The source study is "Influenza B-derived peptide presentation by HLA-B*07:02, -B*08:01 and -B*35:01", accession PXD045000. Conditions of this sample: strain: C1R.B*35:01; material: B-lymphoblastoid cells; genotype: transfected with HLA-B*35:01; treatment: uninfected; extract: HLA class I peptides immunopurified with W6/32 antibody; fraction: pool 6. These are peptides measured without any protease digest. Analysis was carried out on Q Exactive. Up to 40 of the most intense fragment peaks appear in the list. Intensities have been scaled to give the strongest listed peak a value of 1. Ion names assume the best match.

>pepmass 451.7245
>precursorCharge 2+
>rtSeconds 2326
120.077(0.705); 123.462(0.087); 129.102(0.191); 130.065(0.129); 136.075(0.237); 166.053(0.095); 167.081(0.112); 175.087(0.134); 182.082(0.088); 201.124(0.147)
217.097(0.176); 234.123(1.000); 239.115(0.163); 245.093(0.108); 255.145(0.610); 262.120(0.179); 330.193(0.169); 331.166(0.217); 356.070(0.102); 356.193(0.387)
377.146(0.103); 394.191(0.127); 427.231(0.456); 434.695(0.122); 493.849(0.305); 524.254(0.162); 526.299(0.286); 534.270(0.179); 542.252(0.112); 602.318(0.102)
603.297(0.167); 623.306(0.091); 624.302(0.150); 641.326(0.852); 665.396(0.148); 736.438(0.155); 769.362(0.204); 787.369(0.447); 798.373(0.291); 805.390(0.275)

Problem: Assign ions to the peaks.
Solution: y2 at 255.15 | y3 at 356.19 | y4 at 427.23 | y5 at 526.30 | y6 at 641.33 | b2 at 262.12 | b3 at 377.15 | b2-17 at 245.09 | a2 at 234.12 | int. TH at 239.12

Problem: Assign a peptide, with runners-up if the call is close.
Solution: NFDVATHV 99%

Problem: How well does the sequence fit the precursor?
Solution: The error is +5.6 ppm relative to the theoretical m/z of 451.7220.

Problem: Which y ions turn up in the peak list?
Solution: y2, y3, y4, y5 and y6.